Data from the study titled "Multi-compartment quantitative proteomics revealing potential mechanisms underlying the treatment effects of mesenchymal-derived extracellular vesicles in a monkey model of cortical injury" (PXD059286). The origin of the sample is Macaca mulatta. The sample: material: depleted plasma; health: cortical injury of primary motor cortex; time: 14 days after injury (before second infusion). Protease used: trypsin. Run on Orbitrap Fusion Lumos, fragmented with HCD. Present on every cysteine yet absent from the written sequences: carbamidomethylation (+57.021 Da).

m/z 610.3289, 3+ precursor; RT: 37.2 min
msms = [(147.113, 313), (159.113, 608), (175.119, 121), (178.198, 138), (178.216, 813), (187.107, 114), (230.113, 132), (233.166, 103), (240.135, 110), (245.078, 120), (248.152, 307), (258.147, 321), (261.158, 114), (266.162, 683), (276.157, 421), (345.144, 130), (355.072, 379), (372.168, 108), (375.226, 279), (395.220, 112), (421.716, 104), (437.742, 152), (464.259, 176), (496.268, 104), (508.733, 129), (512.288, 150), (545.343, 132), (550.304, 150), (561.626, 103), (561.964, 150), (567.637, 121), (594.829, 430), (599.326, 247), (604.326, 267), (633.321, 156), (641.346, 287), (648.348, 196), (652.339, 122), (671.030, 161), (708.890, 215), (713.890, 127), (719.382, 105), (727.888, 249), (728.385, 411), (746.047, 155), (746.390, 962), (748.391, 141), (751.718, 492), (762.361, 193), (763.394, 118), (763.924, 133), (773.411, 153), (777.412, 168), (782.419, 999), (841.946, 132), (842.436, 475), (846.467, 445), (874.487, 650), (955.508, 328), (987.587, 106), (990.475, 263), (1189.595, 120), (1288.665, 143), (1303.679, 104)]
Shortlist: {"HKFLDSNIKFSHVEK": "99%"}
Modifications: none; Elemental formula: C84H129N23O23; Monoisotopic mass: 1827.9632 Da; Measured neutral mass: 1827.965 Da; Residues whose order the peaks leave open: none
Interpreted peaks:
147.113: y1
248.152: b2-H2O
258.147: y2-H2O
266.162: b2
276.157: y2
372.168: int FSH
375.226: y3
395.220: b3-H2O
421.716: b7++
437.742: y7++
512.288: y4
594.829: y10++
599.326: y5
604.326: precursor-H2O+++
641.346: b5
652.339: y11++
708.890: y12++
719.382: b12-NH3++
727.888: b12++
728.385: b6
746.390: y6
773.411: y13-H2O++
777.412: b13++
782.419: y13++
841.946: b14++
842.436: b7
846.467: y14++
874.487: y7
955.508: b8
987.587: y8
1303.679: y11